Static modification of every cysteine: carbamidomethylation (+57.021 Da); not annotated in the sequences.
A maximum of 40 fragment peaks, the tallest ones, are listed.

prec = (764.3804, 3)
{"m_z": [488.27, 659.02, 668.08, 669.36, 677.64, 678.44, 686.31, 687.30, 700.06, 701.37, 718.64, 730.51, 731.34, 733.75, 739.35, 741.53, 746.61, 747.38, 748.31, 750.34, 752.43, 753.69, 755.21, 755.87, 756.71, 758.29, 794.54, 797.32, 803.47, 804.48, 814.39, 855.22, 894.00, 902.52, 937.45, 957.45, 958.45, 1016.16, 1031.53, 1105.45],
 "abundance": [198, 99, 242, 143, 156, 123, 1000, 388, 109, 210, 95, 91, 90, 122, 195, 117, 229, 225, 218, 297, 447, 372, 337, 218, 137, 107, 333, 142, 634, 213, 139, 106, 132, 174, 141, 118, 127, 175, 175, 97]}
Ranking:
  TKPQQPAGEPATQE(+14.02)QPTPESR (40%)
Neutral mass: 2290.119 Da
Fragment matches:
y4	488.27
b13-H2O++	659.02
b13++	668.08
y6	686.31
y6 isotope	687.30
b14++	739.35
b15-H2O++	794.54
y7-NH3 or y15-H2O++	797.32
b15++	803.47
y7	814.39
y16++	855.22
b17++	902.52
b9	937.45
y8	957.45
y19++	1031.53
b11	1105.45

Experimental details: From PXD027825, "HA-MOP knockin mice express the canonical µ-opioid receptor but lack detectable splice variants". Sample: Mus musculus. Sample details: material: brain HA immunoprecipitate, HA-MOP gel band; genotype: HA-MOP knock-in (HA-tagged Oprm1); treatment: morphine; dose: 30 mg/kg i.p; time: 30 min; extract: anti-HA immunoprecipitation, in-gel tryptic digest. The protein sample was treated with trypsin for digestion. Fragment spectra were generated by CID and measured on LTQ Orbitrap Velos. Expect fragment mass errors of up to 0.5 m/z.